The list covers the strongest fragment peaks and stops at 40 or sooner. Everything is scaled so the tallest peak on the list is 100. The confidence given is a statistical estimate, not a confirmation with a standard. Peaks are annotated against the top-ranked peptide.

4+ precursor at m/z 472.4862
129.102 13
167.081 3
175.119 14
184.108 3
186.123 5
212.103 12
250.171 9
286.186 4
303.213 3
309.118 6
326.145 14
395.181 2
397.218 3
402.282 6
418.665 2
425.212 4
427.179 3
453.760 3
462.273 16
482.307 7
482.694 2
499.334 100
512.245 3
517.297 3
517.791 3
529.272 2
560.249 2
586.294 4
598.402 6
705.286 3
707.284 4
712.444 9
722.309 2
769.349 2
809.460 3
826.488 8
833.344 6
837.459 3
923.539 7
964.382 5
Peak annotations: 175.119 = y1 +R; 303.213 = y2 +K; 402.282 = y3 +V; 499.334 = y4 +P; 250.171 = y4++; 598.402 = y5 +V; 712.444 = y6 +N; 826.488 = y7 +N; 923.539 = y8 +P; 462.273 = y8++; 560.249 = b5; 707.284 = b6 +M(+15.99); 418.665 = b7++ +E; 964.382 = b8 +Q; 482.694 = b8++; 286.186 = y2-NH3; 482.307 = y4-NH3; 809.460 = y7-NH3; 453.760 = y8-NH3++; 517.791 = y9-NH3++; 184.108 = internal PN-CO; 186.123 = internal GK; 212.103 = internal PN; 326.145 = internal PNN; 425.212 = internal PNNV
Best match: MGKENM(+15.99)EQPNNVPVKR 0.95
Modifications: oxidation on M6
Error: +1.0 ppm
Explained intensity: 81%
Protein: Inactive phospholipase C-like protein 2 (PLCL2, Q9UPR0)
Measured neutral mass: 1885.916 Da
Order not fixed by the main ion series: M1-N5

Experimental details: The sample was taken from Homo sapiens. Recorded for this sample: clinical group: histologically normal; time: fetal; material: testis; extract: basic reversed-phase peptide fractionation; method: basic reversed-phase fractionation, LTQ Orbitrap Elite; fraction: 11. The enzyme used for digestion was trypsin. MS2 fragmentation method: HCD.